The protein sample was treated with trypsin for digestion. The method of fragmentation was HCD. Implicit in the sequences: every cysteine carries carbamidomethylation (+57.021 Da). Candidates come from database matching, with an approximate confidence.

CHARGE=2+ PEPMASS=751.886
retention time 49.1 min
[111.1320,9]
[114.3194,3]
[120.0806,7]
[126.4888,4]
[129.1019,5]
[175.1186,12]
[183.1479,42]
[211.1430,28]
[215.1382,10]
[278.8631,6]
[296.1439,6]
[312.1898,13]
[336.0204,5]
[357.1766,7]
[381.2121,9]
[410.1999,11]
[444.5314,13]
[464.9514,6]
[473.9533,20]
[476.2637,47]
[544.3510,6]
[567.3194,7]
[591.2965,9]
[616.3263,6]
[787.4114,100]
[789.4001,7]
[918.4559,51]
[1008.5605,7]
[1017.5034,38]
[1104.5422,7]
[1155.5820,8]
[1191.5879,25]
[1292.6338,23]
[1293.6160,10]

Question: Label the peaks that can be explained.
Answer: 175.1186 -> y1, 476.2637 -> y4, 591.2965 -> y5, 787.4114 -> y7, 918.4559 -> y8, 1017.5034 -> y9, 1104.5422 -> y10, 1191.5879 -> y11, 1292.6338 -> y12, 211.1430 -> b2, 312.1898 -> b3, 381.2121 -> b4-H2O, 567.3194 -> b6-H2O, 183.1479 -> a2, 215.1382 -> int LT

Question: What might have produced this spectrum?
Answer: PLTSSVMPVDVAMR
Reliability: very strong, 99%
Other contenders: none found

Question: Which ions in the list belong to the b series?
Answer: b2 and b3.

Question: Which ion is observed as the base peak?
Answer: The ion y7 accounts for m/z 787.4114: the last 7 residues (PVDVAMR), charge 1+.

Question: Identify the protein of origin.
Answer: Protein phosphatase 1 regulatory subunit 3C (PPP1R3C, Q9UQK1), residues 14 to 27.

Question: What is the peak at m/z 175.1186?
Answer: The peak at m/z 175.1186 is y1: the last residue (R), charge 1+.